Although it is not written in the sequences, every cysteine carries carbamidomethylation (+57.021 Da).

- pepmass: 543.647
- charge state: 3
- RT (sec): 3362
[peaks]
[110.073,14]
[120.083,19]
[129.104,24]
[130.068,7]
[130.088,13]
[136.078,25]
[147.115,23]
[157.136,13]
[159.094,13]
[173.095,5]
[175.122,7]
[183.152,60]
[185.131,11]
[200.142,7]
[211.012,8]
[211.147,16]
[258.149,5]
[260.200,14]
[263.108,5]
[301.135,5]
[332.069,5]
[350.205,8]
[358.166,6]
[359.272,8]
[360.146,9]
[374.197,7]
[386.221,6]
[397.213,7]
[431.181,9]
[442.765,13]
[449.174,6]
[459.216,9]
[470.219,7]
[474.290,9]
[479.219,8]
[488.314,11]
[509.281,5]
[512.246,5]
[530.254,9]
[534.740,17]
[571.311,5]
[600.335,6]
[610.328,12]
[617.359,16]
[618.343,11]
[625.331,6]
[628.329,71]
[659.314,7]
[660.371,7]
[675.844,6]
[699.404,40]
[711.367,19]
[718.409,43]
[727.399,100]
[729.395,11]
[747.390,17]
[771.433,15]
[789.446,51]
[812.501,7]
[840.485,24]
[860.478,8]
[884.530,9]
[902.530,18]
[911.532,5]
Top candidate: DRLWGVLATEEVIK
Certainty: high
PTMs: none
Chemical formula: C74H121N19O22
Intensity explained: 59%
Cleavages seen: 9 of 13
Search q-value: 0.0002
Source protein: DNA-binding protein (BTBSAS_100025, A0A291BV87)
Protein positions: 136-149
Species: Brochothrix thermosphacta
Fragment ions:
y1-H2O	129.104
y1-NH3	130.088
y1	147.115
int LA-CO	157.136
W immonium	159.094
int AT	173.095
int LA	185.131
y2	260.200
int EEV	358.166
y3	359.272
int TEE	360.146
y7-H2O(2+)	386.221
int ATEE	431.181
y8-H2O(2+)	442.765
int TEEV	459.216
y4	488.314
b10(2+)	571.311
y5-NH3	600.335
y5	617.359
b5	628.329
a6	699.404
y6	718.409
b6	727.399
y7-H2O	771.433
y7	789.446
b7	840.485
y8	902.530

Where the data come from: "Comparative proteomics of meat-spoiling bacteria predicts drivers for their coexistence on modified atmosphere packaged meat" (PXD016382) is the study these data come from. Proteolysis: trypsin. Recorded with HCD fragmentation (instrument: Q Exactive HF-X).